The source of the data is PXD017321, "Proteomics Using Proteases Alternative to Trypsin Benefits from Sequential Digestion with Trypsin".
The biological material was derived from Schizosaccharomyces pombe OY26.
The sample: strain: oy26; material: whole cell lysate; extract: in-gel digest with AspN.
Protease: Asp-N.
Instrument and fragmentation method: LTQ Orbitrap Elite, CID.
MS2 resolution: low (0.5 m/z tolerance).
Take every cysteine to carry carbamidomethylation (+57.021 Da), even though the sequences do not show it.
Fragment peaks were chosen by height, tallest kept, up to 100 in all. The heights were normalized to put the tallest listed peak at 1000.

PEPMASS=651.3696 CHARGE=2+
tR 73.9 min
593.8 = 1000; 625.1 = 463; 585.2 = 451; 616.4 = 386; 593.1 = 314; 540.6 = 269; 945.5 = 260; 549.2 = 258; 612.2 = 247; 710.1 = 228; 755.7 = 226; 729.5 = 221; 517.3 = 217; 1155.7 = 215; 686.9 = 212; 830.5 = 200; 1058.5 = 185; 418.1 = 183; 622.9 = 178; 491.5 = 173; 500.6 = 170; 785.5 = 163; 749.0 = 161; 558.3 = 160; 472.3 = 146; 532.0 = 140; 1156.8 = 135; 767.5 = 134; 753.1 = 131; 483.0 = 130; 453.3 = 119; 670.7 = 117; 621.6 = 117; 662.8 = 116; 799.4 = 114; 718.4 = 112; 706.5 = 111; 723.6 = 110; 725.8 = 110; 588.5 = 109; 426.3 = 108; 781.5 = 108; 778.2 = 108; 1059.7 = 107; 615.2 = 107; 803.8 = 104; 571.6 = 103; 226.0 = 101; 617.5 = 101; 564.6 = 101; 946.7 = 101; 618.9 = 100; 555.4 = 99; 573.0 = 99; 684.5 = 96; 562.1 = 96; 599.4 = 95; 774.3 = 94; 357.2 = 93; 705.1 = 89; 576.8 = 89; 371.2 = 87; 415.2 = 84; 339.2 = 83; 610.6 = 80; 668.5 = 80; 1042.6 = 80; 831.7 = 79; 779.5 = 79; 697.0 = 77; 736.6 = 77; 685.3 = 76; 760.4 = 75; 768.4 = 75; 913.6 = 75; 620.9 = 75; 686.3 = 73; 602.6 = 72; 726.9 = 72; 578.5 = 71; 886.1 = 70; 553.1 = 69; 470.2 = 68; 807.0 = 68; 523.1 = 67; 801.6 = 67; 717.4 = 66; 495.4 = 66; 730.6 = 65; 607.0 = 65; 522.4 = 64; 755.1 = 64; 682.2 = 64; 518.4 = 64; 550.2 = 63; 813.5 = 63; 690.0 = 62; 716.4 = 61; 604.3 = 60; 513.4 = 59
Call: DKIDTIVKEIQ
Probability correct: 99%
Formula: C57H100N14O20
Calculated monoisotopic mass: 1300.7238 Da
Precursor mass error: +0.6 ppm
Bonds covered: 10 of 10
Protein match: Probable proteasome subunit alpha type-4 (pre6, Q10329)
Location: 223-233
Protein's organism: Schizosaccharomyces pombe
Measured neutral mass: 1300.725 Da
Stretches of unproven order: none
Matched peaks: b3-H2O (339.2), b3 (357.2), b4 (472.3), y4 (517.3), y4 13C (518.4), b5-H2O (555.4), y10-H2O++ (585.2), y10++ (593.8), y5 (616.4), y5 13C (617.5), b6-H2O (668.5), y6 (729.5), y6 13C (730.6), b7-H2O (767.5), b7 (785.5), y7-NH3 (813.5), y7 (830.5), y7 13C (831.7), b8 (913.6), y8 (945.5), y8 13C (946.7), b9 (1042.6), y9 (1058.5), y9 13C (1059.7), b10 (1155.7), b10 13C (1156.8)